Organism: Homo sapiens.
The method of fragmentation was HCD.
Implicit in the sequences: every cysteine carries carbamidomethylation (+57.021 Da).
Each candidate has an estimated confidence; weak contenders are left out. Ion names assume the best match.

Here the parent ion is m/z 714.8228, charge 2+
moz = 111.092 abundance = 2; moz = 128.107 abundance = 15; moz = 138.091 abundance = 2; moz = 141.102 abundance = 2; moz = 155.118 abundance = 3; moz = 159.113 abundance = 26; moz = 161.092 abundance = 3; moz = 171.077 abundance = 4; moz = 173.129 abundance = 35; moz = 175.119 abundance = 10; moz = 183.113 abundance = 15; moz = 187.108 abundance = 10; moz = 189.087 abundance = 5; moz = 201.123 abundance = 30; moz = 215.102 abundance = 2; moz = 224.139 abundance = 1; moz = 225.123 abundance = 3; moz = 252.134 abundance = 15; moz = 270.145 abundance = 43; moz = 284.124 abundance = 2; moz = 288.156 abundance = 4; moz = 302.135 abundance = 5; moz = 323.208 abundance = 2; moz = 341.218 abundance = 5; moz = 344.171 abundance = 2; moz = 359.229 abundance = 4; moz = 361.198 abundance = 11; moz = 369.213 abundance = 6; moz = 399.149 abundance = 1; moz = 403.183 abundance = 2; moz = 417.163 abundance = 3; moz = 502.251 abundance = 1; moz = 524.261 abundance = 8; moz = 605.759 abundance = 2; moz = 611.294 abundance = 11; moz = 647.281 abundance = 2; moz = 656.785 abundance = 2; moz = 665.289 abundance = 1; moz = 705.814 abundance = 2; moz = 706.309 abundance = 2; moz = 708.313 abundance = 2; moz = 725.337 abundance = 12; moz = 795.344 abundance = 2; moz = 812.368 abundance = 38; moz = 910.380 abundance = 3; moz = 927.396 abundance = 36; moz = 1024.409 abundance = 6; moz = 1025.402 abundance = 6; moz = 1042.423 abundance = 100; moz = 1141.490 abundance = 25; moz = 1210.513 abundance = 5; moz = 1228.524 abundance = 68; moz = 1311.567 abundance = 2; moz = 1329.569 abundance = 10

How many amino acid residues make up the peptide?
Residue count: 12.

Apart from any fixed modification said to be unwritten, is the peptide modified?
None.

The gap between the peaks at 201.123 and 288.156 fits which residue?
The distance between the peaks is 87.033, which fits the residue mass of serine (S), 87.032.

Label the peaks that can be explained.
175.12 [y1], 361.20 [y2], 524.26 [y3], 611.29 [y4], 725.34 [y5], 812.37 [y6], 927.40 [y7], 1042.42 [y8], 1141.49 [y9], 1228.52 [y10], 1329.57 [y11], 665.29 [y11++], 201.12 [b2], 288.16 [b3], 502.25 [b5], 344.17 [y2-NH3], 708.31 [y5-NH3], 795.34 [y6-NH3], 1024.41 [y8-H2O], 1025.40 [y8-NH3], 1210.51 [y10-H2O], 605.76 [y10-H2O++], 1311.57 [y11-H2O], 183.11 [b2-H2O], 270.15 [b3-H2O], 369.21 [b4-H2O], 173.13 [a2], 705.81 [precursor-H2O++], 706.31 [precursor-NH3++], 159.11 [internal SV-CO], 161.09 [internal TS-CO], 171.08 [internal TS-H2O], 187.11 [internal SV], 189.09 [internal TS], 215.10 [internal VD], 284.12 [internal SVD-H2O], 302.14 [internal SVD], 403.18 [internal TSVD], 417.16 [internal SVDD]

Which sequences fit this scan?
1. VTSVDDSNSYWR (secure)

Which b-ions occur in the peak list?
b2, b3 and b5.